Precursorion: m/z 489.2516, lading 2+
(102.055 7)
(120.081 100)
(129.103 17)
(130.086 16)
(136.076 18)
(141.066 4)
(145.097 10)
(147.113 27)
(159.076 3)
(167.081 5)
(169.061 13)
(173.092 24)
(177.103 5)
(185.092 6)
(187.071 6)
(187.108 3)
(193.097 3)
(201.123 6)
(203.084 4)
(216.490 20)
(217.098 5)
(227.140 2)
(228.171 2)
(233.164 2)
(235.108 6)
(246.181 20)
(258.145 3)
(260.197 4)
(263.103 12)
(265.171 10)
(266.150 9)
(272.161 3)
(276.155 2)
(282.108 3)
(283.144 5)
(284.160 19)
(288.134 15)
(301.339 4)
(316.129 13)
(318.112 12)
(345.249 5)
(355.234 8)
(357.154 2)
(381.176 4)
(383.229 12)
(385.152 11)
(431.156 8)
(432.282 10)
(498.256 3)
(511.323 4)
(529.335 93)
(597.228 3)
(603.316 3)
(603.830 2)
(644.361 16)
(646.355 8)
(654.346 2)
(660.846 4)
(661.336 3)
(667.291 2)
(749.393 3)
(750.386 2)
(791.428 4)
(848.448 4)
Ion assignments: 120.081 is imm(F), 529.335 is y5, 147.113 is y1, 246.181 is y2, 284.160 is internal PSV, 129.103 is y1-H2O, 130.086 is y1-NH3, 644.361 is y6, 169.061 is b2-H2O, 316.129 is b3-H2O, 263.103 is internal FD, 383.229 is internal PSVV, 432.282 is y4, 265.171 is y5^2, 266.150 is internal PSV-H2O, 431.156 is b4-H2O, 102.055 is a1, 187.071 is b2, 235.108 is internal FD-CO, 185.092 is internal PS, 167.081 is internal PS-H2O, 345.249 is y3, 511.323 is y5-H2O, 848.448 is y8, 791.428 is y7, 159.076 is a2, 187.108 is internal SV, 228.171 is y2-H2O
Leading candidate: EGFDPSVVK
Confidence: 99%
Other candidates: none close
PTMs: none; Chemical formula: C44H68N10O15; Precursor mass error: +2.1 ppm; Cleavages seen: 8 of 8; From protein: Long-chain fatty acid transport protein 4 (Slc27a4, Q91VE0); Organism: Mus musculus

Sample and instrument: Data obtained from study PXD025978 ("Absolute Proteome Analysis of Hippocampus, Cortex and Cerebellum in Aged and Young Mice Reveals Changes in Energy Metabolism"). Sample organism: Mus musculus. Proteins were subjected to digestion with trypsin. Instrument = Q Exactive HF; fragmentation = HCD.